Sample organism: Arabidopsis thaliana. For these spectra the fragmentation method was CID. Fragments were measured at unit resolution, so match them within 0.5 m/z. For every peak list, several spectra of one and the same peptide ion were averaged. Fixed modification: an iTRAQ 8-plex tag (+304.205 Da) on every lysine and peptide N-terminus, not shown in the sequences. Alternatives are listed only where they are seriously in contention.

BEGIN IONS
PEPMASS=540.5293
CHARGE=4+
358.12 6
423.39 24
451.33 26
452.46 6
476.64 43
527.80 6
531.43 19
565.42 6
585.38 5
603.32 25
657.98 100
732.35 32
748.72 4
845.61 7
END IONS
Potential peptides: {"HSIDMETPVLEDALER": "60%"}
Assignments:
603.32: y5
732.35: y6
845.61: y7
423.39: y7²⁺
657.98: b9²⁺
585.38: y5-H2O